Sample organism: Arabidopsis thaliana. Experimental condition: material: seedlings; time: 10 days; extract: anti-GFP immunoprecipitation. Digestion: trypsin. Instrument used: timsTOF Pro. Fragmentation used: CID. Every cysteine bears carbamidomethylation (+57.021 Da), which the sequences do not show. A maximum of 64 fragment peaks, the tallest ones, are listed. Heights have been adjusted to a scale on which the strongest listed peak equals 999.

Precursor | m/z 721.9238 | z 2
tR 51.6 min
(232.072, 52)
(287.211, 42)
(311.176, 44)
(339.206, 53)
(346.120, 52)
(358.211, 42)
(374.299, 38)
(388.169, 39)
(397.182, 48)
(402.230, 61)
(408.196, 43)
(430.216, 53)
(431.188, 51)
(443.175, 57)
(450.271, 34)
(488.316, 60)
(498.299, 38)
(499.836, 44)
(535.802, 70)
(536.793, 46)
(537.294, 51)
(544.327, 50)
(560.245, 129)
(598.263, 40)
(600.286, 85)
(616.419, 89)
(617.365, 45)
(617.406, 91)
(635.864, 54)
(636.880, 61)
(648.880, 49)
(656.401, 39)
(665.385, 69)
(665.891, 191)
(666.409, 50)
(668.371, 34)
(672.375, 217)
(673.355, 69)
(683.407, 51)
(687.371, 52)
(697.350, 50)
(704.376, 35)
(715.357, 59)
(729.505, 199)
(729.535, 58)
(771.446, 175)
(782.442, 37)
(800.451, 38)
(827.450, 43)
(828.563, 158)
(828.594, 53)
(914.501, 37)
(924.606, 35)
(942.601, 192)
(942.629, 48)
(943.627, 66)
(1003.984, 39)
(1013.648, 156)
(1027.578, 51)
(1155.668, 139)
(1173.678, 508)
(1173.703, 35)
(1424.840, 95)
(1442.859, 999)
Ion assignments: y4 (488.316) | y5 +K (616.419) | y6 +L (729.505) | y7 +V (828.563) | y8 +N (942.601) | y9 +A (1013.648) | y10 +C (1173.678) | y11^2 +V (636.880) | y12^2 +G (665.385) | b4 (430.216) | b8 (827.450) | b10^2 +KD (535.802) | b12^2 +LL (648.880) | y8-H2O (924.606) | y10-H2O (1155.668) | b6-NH3 (598.263) | b7-NH3 (697.350) | p (1442.859) | int. CAN (346.120) | int. GVCA (388.169)
Plausible peptides: {"LGVCANVLKDLLK": "confident, 99%"}
Formula: C64H115N17O18S
Calculated mass: 1441.8327 Da
Intensity explained: 53%
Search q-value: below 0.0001
Neutral mass: 1441.833 Da
Residues whose order the peaks leave open: none